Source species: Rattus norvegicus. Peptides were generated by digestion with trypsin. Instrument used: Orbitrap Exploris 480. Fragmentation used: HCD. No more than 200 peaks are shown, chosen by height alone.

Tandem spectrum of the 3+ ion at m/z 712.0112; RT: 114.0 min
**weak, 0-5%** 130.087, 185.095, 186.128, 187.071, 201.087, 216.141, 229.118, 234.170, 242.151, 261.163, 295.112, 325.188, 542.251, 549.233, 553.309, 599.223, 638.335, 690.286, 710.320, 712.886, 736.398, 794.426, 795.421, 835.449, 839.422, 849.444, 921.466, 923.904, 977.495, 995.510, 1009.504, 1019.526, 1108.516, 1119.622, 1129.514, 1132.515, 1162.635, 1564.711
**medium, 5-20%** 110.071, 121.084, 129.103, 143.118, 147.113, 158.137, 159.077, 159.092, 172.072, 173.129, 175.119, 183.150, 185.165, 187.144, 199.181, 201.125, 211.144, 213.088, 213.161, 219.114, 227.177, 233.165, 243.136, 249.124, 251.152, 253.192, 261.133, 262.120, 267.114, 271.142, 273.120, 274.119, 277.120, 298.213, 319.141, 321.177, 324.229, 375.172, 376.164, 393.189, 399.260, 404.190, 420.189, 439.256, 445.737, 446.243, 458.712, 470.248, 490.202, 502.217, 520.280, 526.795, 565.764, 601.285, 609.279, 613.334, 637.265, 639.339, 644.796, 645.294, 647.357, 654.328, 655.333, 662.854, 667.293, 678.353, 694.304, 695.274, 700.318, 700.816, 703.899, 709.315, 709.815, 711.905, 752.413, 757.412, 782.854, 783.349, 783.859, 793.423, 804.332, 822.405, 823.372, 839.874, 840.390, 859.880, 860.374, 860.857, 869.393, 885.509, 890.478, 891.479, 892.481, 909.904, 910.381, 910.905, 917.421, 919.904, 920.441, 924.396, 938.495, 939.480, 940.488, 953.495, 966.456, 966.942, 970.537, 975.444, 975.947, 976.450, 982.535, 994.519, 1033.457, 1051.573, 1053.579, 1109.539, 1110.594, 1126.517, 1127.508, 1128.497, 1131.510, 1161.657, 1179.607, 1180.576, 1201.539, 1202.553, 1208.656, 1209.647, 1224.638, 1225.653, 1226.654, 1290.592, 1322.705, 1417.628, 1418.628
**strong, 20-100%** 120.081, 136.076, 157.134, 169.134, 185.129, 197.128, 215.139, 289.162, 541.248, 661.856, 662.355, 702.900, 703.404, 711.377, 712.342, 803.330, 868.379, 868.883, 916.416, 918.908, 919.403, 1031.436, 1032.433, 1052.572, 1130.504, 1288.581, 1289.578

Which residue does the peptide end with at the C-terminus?
Arginine, written R.

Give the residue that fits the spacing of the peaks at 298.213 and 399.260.
Gap of 101.047 observed, consistent with residue mass 101.048 for threonine (T).

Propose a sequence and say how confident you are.
1. ALLTGNFESAVDLC(+45.99)LHDNR: 0.99

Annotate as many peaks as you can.
175.119: y(1), 289.162: y(2), 404.190: y(3), 541.248: y(4), 654.328: y(5), 803.330: y(6), 916.416: y(7), 458.712: y(7)++, 1031.436: y(8), 1130.504: y(9), 565.764: y(9)++, 1201.539: y(10), 601.285: y(10)++, 1288.581: y(11), 644.796: y(11)++, 1417.628: y(12), 709.315: y(12)++, 1564.711: y(13), 782.854: y(13)++, 839.874: y(14)++, 868.379: y(15)++, 918.908: y(16)++, 975.444: y(17)++, 185.129: b(2), 298.213: b(3), 399.260: b(4), 262.120: y(4)-H2O++, 700.318: y(12)-H2O++, 859.880: y(15)-NH3++, 909.904: y(16)-H2O++, 910.381: y(16)-NH3++, 966.456: y(17)-H2O++, 966.942: y(17)-NH3++, 157.134: a(2), 159.077: int TG, 172.072: int GN, 187.144: int LT-CO, 197.128: int LT-H2O, 199.181: int LL-CO, 201.125: int DL-CO, 215.139: int LT, 227.177: int LL, 229.118: int DL, 249.124: int FE-CO, 251.152: int LH, 273.120: int TGN, 277.120: int FE, 319.141: int GNF, 420.189: int TGNF, 110.071: imm(H), 120.081: imm(F), 121.084: imm(F) iso1, 158.137: a(2) iso1, 216.141: int LT iso1, 542.251: y(4) iso1, 645.294: y(11)++ iso1, 655.333: y(5) iso1, 700.816: y(12)-H2O++ iso1, 709.815: y(12)++ iso1, 710.320: y(12)++ iso2, 783.349: y(13)++ iso1, 804.332: y(6) iso1, 860.374: y(15)-NH3++ iso1, 868.883: y(15)++ iso1, 917.421: y(7) iso1, 919.403: y(16)++ iso1, 919.904: y(16)++ iso2, 975.947: y(17)++ iso1, 976.450: y(17)++ iso2, 1032.433: y(8) iso1, 1131.510: y(9) iso1, 1132.515: y(9) iso2, 1202.553: y(10) iso1, 1289.578: y(11) iso1, 1290.592: y(11) iso2, 1418.628: y(12) iso1